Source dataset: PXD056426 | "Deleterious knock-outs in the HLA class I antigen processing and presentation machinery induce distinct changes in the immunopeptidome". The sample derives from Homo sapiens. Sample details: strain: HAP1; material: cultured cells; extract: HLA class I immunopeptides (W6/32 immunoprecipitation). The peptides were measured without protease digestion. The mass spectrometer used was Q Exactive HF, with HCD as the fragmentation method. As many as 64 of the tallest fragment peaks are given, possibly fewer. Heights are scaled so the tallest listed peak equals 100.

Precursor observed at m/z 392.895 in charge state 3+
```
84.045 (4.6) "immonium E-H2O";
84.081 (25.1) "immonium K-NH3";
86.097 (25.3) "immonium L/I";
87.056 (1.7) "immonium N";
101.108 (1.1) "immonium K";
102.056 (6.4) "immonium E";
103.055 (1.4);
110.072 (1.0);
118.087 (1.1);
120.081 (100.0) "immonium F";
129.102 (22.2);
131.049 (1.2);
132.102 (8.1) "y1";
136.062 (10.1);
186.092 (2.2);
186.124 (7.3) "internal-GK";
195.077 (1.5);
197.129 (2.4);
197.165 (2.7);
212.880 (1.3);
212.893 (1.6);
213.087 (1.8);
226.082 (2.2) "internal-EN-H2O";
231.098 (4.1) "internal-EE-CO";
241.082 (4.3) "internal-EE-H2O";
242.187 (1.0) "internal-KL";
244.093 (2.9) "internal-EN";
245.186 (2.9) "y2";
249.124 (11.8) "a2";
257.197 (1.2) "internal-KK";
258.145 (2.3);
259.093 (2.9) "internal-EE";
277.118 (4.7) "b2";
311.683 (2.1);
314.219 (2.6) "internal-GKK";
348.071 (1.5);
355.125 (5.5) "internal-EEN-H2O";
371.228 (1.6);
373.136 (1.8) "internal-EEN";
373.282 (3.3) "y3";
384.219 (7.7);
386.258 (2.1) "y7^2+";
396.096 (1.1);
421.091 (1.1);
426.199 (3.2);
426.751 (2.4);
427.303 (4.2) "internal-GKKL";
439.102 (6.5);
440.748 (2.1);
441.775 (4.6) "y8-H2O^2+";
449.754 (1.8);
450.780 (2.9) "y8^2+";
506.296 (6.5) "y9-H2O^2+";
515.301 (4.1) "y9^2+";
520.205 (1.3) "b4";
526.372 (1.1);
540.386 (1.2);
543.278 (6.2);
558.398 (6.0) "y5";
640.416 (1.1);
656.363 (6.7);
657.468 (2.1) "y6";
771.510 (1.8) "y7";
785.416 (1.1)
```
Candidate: FEENVGKKLL [0.99]
Modifications: none
Calculated mass: 1175.6550 Da
Intensity explained: 72%
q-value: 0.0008
Protein's organism: Homo sapiens
Observed mass: 1175.663 Da
Order not fixed by the main ion series: G6-K7